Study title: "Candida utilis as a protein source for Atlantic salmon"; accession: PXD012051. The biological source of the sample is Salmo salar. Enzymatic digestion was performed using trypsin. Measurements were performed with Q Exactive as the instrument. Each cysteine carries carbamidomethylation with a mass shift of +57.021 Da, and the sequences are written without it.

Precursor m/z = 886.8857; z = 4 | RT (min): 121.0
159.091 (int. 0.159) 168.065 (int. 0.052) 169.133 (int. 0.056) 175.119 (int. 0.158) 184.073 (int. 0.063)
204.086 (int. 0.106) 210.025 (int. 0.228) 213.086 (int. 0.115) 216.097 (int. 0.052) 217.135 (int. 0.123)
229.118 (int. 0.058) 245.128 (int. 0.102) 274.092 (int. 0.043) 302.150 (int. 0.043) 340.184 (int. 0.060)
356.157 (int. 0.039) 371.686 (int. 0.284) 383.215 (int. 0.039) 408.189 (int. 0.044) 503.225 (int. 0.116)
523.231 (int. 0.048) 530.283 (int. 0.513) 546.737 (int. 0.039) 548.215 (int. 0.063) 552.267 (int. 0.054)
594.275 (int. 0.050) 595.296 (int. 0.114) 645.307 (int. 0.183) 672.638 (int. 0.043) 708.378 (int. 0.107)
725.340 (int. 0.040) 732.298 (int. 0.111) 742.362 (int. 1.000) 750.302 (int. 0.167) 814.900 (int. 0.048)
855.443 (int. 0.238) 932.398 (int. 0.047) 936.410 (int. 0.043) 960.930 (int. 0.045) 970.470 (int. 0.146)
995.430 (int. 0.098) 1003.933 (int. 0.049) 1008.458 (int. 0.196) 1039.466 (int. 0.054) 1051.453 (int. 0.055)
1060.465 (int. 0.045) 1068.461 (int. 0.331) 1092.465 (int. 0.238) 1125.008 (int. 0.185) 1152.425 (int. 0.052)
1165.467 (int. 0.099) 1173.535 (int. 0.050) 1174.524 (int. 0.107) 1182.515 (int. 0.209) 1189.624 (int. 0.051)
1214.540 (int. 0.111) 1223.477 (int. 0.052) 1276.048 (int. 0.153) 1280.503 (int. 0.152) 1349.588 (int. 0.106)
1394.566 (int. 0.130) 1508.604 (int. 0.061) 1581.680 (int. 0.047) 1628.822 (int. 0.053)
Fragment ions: y1 +R (175.119), y3 +HA (383.215), y4 +F (530.283), y5 +D (645.307), y6 +P (742.362), y6++ (371.686), y7 +I (855.443), y8 +D (970.470), y10 +ED (1214.540), y16++ (1003.933), y22++ (1276.048), y23++ +F (1349.588), y24+++ +P (932.398), b3 +TGG (216.097), b9 (750.302), b12 +PFG (1051.453), y6-NH3 (725.340), y9-NH3 (1068.461), y16-NH3++ (995.430), b5-H2O (356.157), b6-H2O (503.225), b9-H2O (732.298), internal DP (213.086), internal PF-CO (217.135), internal DL (229.118), internal PF (245.128), internal PFG (302.150), internal PFGMD (548.215)
Top candidate: TGGTGFGGDPFGMDLGAFMRENDEDDIPDFHAR
Confidence: strong
Elemental formula: C152H218N42O53S2; Calculated monoisotopic mass: 3543.5096 Da; Mass error: +1.2 ppm; Explained intensity: 59%; Bonds covered: 14 of 32; Measured neutral mass: 3543.514 Da; Order not shown by the fragments: T1-G3, T4-D9, M13-A17, F18-D23, E24-D25, H31-A32